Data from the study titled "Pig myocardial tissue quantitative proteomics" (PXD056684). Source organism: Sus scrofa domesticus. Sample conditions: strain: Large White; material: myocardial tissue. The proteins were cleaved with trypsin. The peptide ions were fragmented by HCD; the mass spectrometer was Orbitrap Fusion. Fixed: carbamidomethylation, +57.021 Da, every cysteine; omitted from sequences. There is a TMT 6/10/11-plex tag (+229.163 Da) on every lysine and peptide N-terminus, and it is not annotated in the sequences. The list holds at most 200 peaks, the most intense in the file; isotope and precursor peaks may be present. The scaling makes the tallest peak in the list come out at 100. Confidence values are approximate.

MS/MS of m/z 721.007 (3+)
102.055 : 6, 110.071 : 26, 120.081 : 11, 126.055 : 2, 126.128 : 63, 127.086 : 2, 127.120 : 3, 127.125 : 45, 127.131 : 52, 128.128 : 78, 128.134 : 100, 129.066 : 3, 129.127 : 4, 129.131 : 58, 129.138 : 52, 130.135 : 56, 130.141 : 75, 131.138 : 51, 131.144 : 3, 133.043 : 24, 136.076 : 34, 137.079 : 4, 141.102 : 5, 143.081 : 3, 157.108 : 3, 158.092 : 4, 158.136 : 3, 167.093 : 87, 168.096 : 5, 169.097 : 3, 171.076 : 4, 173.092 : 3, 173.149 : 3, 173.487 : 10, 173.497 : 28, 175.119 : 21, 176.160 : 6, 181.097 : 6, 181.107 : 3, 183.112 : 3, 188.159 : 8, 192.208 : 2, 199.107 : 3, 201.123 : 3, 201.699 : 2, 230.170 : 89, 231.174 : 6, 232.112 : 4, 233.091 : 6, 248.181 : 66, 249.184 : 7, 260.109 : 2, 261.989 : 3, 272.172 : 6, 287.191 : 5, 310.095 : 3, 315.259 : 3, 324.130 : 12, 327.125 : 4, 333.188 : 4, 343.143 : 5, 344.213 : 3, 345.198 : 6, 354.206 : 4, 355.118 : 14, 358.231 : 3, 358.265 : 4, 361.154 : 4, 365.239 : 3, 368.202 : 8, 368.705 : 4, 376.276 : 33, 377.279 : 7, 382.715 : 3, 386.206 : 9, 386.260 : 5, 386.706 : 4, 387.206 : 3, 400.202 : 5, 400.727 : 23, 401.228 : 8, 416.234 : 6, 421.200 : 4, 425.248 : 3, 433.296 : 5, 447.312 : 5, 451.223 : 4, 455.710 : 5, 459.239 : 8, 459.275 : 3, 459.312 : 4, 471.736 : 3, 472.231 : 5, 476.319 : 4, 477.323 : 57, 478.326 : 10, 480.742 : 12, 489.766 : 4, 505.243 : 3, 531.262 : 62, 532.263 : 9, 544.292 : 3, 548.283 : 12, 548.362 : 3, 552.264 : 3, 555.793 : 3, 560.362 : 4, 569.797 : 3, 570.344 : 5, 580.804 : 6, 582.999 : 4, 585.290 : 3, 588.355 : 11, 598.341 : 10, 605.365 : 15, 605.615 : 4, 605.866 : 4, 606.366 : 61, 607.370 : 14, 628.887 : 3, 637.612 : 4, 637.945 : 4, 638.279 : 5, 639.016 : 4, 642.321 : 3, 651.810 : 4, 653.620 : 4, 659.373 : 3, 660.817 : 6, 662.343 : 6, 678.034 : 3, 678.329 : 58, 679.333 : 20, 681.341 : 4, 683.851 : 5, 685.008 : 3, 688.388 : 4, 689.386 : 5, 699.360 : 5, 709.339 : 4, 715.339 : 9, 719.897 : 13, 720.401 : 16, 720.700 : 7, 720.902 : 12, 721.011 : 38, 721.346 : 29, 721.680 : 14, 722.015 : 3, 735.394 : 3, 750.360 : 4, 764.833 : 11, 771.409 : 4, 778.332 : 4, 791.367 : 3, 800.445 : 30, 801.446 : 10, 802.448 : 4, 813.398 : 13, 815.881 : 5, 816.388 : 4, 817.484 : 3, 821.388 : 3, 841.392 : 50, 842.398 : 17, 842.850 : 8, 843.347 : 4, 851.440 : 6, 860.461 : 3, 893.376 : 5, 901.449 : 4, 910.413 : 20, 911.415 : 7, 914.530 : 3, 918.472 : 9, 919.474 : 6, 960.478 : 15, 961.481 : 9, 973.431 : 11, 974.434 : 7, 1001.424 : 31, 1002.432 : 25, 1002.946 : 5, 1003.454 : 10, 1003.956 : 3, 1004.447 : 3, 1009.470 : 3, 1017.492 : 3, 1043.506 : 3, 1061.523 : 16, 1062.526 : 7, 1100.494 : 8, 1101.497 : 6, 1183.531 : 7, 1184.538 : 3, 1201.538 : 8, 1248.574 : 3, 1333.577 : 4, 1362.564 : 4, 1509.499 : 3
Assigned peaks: immonium E at 102.055, immonium H at 110.071, immonium F at 120.081, reporter ion at 126.128, reporter ion at 127.120, reporter ion at 127.125, reporter ion at 127.131, reporter ion at 128.128, reporter ion at 128.134, reporter ion at 129.127, reporter ion at 129.131, reporter ion at 129.138, reporter ion at 130.135, reporter ion at 130.141, reporter ion at 131.138, reporter ion at 131.144, immonium C(cam) at 133.043, whole tag at 230.170, whole tag isotope at 231.174, y1-H2O at 358.265, y1 at 376.276, y1 isotope at 377.279, y2-H2O at 459.312, y2 at 477.323, y2 isotope at 478.326, y6-H2O 2+ at 480.742, y3-H2O at 588.355, y3 at 606.366, y3 isotope at 607.370, b3 at 638.279, precursor-NH3 3+ at 715.339, precursor 3+ at 721.011, precursor 3+ isotope at 721.346, precursor 3+ 2nd isotope at 721.680, precursor 3+ 3rd isotope at 722.015, b10 2+ at 778.332, b11 2+ at 842.850, b11 2+ isotope at 843.347, b12 2+ at 893.376, y6-H2O at 960.478, y6-H2O isotope at 961.481, b7 at 1183.531, b7 isotope at 1184.538, b8-CH4SO at 1248.574
What it could be:
* M(ox)CTNFHFENEETK | secure, 99%
PTMs: oxidation on M1
Molecular formula: C87[13C]8H143N21[15N]2O30S2
Calculated mass: 2160.0022 Da
Bonds covered: 5 of 12
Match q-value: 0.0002
Neutral mass: 2159.999 Da